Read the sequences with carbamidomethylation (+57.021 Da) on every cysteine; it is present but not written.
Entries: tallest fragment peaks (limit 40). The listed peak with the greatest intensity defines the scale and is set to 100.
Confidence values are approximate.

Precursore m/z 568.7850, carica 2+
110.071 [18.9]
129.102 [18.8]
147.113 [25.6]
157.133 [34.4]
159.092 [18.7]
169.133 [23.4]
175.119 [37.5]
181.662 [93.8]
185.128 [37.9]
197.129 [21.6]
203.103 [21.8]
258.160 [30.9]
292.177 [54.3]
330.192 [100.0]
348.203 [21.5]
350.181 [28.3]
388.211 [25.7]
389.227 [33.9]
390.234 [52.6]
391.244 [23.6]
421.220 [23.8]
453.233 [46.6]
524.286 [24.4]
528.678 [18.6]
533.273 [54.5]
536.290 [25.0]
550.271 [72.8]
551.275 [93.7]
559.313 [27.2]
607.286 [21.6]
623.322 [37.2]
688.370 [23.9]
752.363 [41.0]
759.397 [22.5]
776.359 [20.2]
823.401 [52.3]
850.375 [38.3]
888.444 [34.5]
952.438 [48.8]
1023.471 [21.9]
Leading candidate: LAEAESTM[Oxidation]IR
Certainty: 0.99
Could also be: none in contention
Chemical formula: C46H81N13O18S; Monoisotopic mass: 1135.5543 Da; Error: +1.0 ppm; Explained intensity: 27%; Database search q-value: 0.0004; Protein's organism: Mycobacterium tuberculosis; Observed mass: 1135.555 Da
Peaks accounted for: a2+ = 157.133, y1+ = 175.119, b2+ = 185.128, y4+ = 536.290, y5+ = 623.322, y6+ = 752.363, y7-CH4SO+ = 759.397, y7+ = 823.401, y8-CH4SO+ = 888.444, y8+ = 952.438, y9+ = 1023.471

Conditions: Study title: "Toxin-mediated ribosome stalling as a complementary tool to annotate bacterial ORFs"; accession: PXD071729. Sample origin: Mycobacterium tuberculosis H37Rv. The digest was prepared with trypsin. Spectra were acquired on Orbitrap Eclipse.